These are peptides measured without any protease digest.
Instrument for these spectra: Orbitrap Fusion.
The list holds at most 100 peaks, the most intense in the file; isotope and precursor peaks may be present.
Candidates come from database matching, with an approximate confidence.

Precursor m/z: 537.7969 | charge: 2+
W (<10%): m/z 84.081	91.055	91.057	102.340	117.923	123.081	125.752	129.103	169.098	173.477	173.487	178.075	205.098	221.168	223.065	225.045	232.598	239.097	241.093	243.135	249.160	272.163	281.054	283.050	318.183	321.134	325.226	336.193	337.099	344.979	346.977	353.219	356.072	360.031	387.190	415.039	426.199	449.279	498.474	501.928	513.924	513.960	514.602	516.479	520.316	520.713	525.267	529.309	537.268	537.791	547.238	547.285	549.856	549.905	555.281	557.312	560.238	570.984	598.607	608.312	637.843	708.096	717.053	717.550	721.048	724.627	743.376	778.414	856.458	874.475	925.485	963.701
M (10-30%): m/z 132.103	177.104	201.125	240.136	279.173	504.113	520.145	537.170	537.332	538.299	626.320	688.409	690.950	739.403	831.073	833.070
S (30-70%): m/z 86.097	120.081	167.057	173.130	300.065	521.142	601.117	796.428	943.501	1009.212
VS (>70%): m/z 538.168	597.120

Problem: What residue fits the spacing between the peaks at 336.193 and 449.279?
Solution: The match is leucine or isoleucine (L/I): gap 113.086, residue mass 113.084.

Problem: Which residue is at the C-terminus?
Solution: Leucine or isoleucine [L/I].

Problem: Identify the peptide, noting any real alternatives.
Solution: SLADPAALGFI [very strong]

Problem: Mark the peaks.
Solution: immonium L/I 86.097; immonium F 120.081; y1 132.103; a2 173.130; b2 201.125; int. PAA 240.136; b3 272.163; y2 279.173; y3-18 318.183; y3 336.193; int. PAAL 353.219; b4 387.190; y4 449.279; y5 520.316; b6 555.281; int. PAALGF 557.312; b7-18 608.312; b7 626.320; y7 688.409; b8 739.403; b9-18 778.414; b9 796.428; y9-18 856.458; y9 874.475; b10-18 925.485; b10 943.501